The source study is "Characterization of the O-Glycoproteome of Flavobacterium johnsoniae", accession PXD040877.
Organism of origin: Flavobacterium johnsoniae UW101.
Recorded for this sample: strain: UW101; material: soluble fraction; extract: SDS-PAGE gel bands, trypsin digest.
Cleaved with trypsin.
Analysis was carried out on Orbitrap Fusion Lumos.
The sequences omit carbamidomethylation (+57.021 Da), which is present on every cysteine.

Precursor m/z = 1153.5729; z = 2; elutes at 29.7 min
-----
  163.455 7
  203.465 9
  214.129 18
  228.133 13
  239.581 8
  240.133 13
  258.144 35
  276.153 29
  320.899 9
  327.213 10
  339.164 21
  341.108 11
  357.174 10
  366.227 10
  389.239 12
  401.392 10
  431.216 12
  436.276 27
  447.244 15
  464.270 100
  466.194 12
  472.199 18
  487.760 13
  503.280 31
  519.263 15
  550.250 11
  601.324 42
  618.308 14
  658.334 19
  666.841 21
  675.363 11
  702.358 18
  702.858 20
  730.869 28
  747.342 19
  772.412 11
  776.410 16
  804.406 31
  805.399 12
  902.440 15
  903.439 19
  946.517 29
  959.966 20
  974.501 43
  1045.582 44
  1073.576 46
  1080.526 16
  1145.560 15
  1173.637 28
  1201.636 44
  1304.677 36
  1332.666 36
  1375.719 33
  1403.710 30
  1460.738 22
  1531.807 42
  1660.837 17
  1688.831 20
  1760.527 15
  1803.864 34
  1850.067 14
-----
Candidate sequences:
* GRLHPNEGIVQMAGVEDNLEK (very high, 99%)
PTMs: none
Formula: C97H160N30O33S
Calculated mass: 2305.1485 Da
Error: -7.5 ppm
Protein match: Glutamine--fructose-6-phosphate aminotransferase [isomerizing] (glmS, A5FLQ7)
Position in protein: 276-296
Taxon: Flavobacterium johnsoniae
Neutral mass: 2305.131 Da
Peak labels:
m/z 276.153: y(2)
m/z 389.239: y(3)
m/z 503.280: y(4)
m/z 618.308: y(5)
m/z 747.342: y(6)
m/z 903.439: y(8)
m/z 214.129: b(2)
m/z 327.213: b(3)
m/z 464.270: b(4)
m/z 675.363: b(6)
m/z 804.406: b(7)
m/z 974.501: b(9)
m/z 1073.576: b(10)
m/z 1201.636: b(11)
m/z 601.324: b(11)++
m/z 1332.666: b(12)
m/z 666.841: b(12)++
m/z 1403.710: b(13)
m/z 702.358: b(13)++
m/z 1460.738: b(14)
m/z 730.869: b(14)++
m/z 1688.831: b(16)
m/z 1803.864: b(17)
m/z 902.440: b(17)++
m/z 1080.526: b(20)++
m/z 258.144: y(2)-H2O
m/z 447.244: b(4)-NH3
m/z 658.334: b(6)-NH3
m/z 436.276: a(4)
m/z 776.410: a(7)
m/z 946.517: a(9)
m/z 1045.582: a(10)
m/z 1173.637: a(11)
m/z 1304.677: a(12)
m/z 1375.719: a(13)
m/z 228.133: internal VQ
m/z 339.164: internal NLE-H2O
m/z 357.174: internal NLE
m/z 472.199: internal EDNL
m/z 702.858: b(13)++ isotope